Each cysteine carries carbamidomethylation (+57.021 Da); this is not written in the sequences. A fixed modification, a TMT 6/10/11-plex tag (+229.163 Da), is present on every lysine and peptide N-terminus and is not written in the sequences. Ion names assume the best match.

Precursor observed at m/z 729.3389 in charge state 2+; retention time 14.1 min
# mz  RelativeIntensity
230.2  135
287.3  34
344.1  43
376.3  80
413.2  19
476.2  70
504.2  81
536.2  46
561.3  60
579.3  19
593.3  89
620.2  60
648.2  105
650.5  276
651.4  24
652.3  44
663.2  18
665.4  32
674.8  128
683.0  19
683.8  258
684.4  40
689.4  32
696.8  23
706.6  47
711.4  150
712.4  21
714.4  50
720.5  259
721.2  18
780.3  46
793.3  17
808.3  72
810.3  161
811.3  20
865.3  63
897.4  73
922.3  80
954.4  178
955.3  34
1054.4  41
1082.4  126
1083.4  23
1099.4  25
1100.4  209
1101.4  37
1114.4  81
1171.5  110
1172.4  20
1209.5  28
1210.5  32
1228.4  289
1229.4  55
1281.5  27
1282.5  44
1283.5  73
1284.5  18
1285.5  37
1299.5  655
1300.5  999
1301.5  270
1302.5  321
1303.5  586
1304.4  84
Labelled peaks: 376.3 y1 +K; 536.2 y2 +C; 593.3 y3 +G; 650.5 y4 +G; 810.3 y5 +C; 897.4 y6 +S; 954.4 y7 +G; 1114.4 y8 +C; 1171.5 y9 +G; 287.3 b1 +G; 344.1 b2 +G; 504.2 b3 +C; 561.3 b4 +G; 648.2 b5 +S; 808.3 b6 +C; 865.3 b7 +G; 922.3 b8 +G; 1082.4 b9 +C; 793.3 y5-17; 476.2 a3; 620.2 a5; 780.3 a6; 1054.4 a9; 720.5 p-18^2+; 651.4 y4 13C; 811.3 y5 13C; 955.3 y7 13C; 1083.4 b9 13C; 1172.4 y9 13C
Possible sequences:
1. GGCGSCGGCK, 0.99
Precursor mass error: +0.4 ppm; Bonds covered: 9 of 9; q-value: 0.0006; Neutral mass: 1456.663 Da; Order not shown by the fragments: none

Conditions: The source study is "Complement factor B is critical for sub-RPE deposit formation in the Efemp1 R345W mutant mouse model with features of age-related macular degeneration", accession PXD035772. The material is from Mus musculus. The study tests whether alternative complement pathway factor B (Cfb) is needed for sub-RPE deposit formation in Efemp1 R345W knock-in mice, a model with features of age-related macular degeneration. Eye proteomes from aged mice of different genotypes were compared by TMT11 multiplexed quantitative proteomics. All runs are fractions of one pooled labelled sample. Protease: trypsin. The fragmentation method was CID, and the measurements were made on Orbitrap Fusion Lumos. MS2 resolution: low (0.5 m/z tolerance).